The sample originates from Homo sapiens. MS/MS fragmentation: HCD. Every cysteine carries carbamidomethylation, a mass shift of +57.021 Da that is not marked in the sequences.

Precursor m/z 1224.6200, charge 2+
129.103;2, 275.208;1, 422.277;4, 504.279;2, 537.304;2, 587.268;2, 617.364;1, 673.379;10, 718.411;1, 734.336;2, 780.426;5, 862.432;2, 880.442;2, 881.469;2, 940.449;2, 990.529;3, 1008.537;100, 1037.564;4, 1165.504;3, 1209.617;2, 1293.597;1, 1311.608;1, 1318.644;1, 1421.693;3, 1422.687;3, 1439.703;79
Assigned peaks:
mz,ion
275.208,y2 +KK
504.279,y4 +ND
617.364,y5 +L
718.411,y6 +T
881.469,y7 +Y
1037.564,y9 +GV
1209.617,y11 +GD
1439.703,y13 +TE
129.103,y1-H2O
1421.693,y13-H2O
1422.687,y13-NH3
Ranked matches:
- [Carbamyl]-KNYYKLRTEGDGVYTLNDKK [90%]
Modifications: carbamylation on the N-terminus | Molecular formula: C108H170N30O35 | Theoretical neutral mass: 2447.2445 Da | Error: -7.8 ppm | Protein: Haptoglobin (HP, P00738) | Species: Homo sapiens | Measured neutral mass: 2447.225 Da | Stretches of unproven order: K1-R7, T8-E9, G10-D11, G12-V13, N17-D18